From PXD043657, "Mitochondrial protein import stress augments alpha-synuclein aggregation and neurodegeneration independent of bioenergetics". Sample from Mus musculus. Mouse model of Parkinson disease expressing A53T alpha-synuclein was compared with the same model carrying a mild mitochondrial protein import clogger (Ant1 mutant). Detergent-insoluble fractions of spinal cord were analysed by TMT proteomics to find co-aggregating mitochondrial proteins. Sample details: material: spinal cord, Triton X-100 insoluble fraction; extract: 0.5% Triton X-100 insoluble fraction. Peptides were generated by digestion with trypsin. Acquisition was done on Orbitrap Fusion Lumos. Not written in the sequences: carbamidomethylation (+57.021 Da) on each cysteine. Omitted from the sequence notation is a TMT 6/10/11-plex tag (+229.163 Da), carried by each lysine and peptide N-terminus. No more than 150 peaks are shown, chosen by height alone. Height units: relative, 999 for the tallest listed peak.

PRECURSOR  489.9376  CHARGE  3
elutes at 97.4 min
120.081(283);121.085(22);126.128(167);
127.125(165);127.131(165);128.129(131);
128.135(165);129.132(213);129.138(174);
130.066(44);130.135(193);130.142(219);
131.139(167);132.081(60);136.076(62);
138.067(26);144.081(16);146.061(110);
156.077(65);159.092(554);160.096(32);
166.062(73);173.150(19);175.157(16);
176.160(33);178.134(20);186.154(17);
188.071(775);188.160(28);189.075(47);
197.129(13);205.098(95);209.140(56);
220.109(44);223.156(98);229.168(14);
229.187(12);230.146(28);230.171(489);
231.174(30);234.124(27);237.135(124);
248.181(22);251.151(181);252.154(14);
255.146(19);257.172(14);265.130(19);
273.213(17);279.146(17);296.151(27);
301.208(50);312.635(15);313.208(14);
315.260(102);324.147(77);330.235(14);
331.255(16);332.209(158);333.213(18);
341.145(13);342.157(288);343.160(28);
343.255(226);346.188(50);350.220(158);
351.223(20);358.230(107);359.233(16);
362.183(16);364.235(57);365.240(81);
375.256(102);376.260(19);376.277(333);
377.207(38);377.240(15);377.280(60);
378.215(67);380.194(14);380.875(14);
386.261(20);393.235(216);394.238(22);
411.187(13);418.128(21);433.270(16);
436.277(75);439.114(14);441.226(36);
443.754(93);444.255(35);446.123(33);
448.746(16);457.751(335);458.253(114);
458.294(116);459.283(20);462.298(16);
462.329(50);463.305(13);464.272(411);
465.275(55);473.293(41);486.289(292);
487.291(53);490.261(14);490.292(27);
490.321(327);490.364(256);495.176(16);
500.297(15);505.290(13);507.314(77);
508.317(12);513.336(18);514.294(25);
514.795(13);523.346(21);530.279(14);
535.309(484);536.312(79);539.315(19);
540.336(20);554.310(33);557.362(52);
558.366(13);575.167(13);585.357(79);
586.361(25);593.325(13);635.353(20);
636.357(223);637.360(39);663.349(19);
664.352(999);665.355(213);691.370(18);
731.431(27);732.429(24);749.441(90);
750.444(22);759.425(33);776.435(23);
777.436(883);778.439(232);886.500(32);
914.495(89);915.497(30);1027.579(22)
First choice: YAAELHLVHW [very strong]
Modified residues: only the fixed ones; Calculated monoisotopic mass: 1466.7873 Da; Share of listed intensity explained: 64%; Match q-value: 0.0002; Peptide ends: one end was not made by the enzyme; Order not fixed by the main ion series: none
Ion assignments: 205.098 -> y1, 342.157 -> y2, 441.226 -> y3, 554.310 -> y4, 691.370 -> y5, 346.188 -> y5(2+), 393.235 -> b1, 464.272 -> b2, 535.309 -> b3, 664.352 -> b4, 777.436 -> b5, 914.495 -> b6, 457.751 -> b6(2+), 1027.579 -> b7, 514.294 -> b7(2+), 324.147 -> y2-H2O, 759.425 -> b5-H2O, 448.746 -> b6-H2O(2+), 505.290 -> b7-H2O(2+), 365.240 -> a1, 436.277 -> a2, 507.314 -> a3, 636.357 -> a4, 749.441 -> a5, 886.500 -> a6, 209.140 -> int VH-CO, 223.156 -> int LH-CO, 237.135 -> int VH, 251.151 -> int LH, 350.220 -> int HLV, 362.183 -> int ELH-H2O, 364.235 -> int LHL, 380.194 -> int ELH, 463.305 -> int LHLV, 136.076 -> Y immonium, 159.092 -> W immonium, 230.171 -> whole tag, 126.128 -> reporter ion, 127.125 -> reporter ion, 127.131 -> reporter ion, 128.129 -> reporter ion, 128.135 -> reporter ion, 129.132 -> reporter ion, 129.138 -> reporter ion, 130.135 -> reporter ion, 130.142 -> reporter ion, 131.139 -> reporter ion, 160.096 -> W immonium M+1, 231.174 -> whole tag M+1, 252.154 -> int LH M+1, 343.160 -> y2 M+1, 351.223 -> int HLV M+1, 394.238 -> b1 M+1, 458.253 -> b6(2+) M+1, 465.275 -> b2 M+1, 508.317 -> a3 M+1, 514.795 -> b7(2+) M+1, 536.312 -> b3 M+1, 637.360 -> a4 M+1, 665.355 -> b4 M+1, 750.444 -> a5 M+1, 778.439 -> b5 M+1, 915.497 -> b6 M+1